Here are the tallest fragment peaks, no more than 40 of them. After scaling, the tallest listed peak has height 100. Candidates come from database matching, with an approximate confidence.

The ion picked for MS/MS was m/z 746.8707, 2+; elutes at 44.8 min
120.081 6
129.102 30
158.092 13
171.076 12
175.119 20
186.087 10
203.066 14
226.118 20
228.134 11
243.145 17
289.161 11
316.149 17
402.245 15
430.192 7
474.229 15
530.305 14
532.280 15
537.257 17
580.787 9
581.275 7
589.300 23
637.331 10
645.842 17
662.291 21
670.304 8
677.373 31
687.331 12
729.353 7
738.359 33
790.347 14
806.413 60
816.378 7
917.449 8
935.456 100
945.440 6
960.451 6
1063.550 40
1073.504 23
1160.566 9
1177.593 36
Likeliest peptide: SDINKEEFQLNR (prob. 0.99)
PTMs: none | Monoisotopic mass: 1491.7318 Da | Precursor mass error: -3.3 ppm | Share of listed intensity explained: 75% | Bond coverage: 10 of 11 | Source protein: Collagen alpha-6(VI) chain (COL6A6, A6NMZ7) | Position in protein: 667-678 | Species: Homo sapiens | Precursor neutral mass: 1491.727 Da | Order not fixed by the main ion series: S1-D2
Marked peaks: y(1)+ (175.119) | y(2)+ (289.161) | y(3)+ (402.245) | y(4)+ (530.305) | y(5)+ (677.373) | y(6)+ (806.413) | y(7)+ (935.456) | y(8)+ (1063.550) | y(8)++ (532.280) | y(9)+ (1177.593) | y(9)++ (589.300) | y(10)++ (645.842) | b(2)+ (203.066) | b(3)+ (316.149) | b(4)+ (430.192) | b(6)+ (687.331) | b(7)+ (816.378) | y(1)-NH3+ (158.092) | y(7)-H2O+ (917.449) | y(9)-NH3+ (1160.566) | y(9)-NH3++ (580.787) | y(10)-NH3++ (637.331) | b(6)-NH3+ (670.304) | p-NH3++ (738.359) | internal IN (228.134) | internal NK (243.145) | imm. F (120.081)

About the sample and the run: Sample origin: Homo sapiens. Conditions of this sample: material: lung tissue; clinical group: lung adenocarcinoma tumor; method: nanoLC-MS/MS, Q Exactive Plus, data-dependent, label-free. Peptides were fragmented with HCD.